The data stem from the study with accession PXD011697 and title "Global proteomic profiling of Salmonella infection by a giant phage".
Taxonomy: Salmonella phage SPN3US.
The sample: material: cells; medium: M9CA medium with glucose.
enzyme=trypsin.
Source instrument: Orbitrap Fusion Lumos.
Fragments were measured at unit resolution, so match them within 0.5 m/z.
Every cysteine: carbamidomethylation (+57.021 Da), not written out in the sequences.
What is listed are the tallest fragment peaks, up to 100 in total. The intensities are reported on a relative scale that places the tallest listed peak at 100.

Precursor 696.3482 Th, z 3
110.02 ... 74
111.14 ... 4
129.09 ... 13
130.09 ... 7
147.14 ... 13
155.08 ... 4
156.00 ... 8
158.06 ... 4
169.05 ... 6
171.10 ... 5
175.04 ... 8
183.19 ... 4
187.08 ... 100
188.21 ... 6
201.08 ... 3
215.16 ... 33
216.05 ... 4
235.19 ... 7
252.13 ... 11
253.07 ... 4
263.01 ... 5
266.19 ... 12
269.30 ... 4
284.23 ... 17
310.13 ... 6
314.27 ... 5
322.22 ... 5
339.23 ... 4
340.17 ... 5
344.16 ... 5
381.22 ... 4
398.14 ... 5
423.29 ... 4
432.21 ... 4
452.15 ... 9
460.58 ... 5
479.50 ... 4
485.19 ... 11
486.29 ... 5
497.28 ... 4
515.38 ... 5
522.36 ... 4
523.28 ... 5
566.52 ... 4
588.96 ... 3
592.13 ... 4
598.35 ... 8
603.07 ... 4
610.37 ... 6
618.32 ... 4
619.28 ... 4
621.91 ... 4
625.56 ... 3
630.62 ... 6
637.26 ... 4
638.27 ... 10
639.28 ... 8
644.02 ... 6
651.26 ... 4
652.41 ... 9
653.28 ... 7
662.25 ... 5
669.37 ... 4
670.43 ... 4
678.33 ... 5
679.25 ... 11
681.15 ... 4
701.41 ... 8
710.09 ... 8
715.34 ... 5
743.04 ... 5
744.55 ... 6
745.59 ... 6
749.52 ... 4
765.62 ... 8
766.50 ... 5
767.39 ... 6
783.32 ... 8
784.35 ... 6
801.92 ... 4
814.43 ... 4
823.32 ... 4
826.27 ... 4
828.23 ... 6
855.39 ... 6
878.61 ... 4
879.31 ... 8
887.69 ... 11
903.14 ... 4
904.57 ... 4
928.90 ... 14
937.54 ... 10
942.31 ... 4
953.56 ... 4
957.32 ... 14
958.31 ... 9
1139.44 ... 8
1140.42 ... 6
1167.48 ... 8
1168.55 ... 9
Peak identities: 147.14 (y_1 +K); 284.23 (y_2 +H); 398.14 (y_3 +N); 485.19 (y_4 +S); 598.35 (y_5 +L); 669.37 (y_6 +A); 783.32 (y_7 +N); 887.69 (y_15 2+); 215.16 (b_2 +DV); 314.27 (b_3 +V); 828.23 (b_7); 957.32 (b_8 +Q(deam)); 1167.48 (b_10 +PL); 710.09 (b_12 2+ +HN); 129.09 (y_1-H2O); 266.19 (y_2-H2O); 187.08 (a_2); 110.02 (immonium H); 486.29 (y_4 isotope); 958.31 (b_8 isotope)
Possible peptides:
* DVVEDNRQ(deam)PLHNALSNHK (0.65)
* DVVEDN(deam)RQPLHNALSNHK (0.25)
* DVVEDNRQPLHN(deam)ALSNHK (0.05)
Positional isomers that this scan does not fully resolve.
Protein: Putative major capsid protein (SPN3US_0075, G5DEG8)
Location: 196-213
Measured neutral mass: 2086.023 Da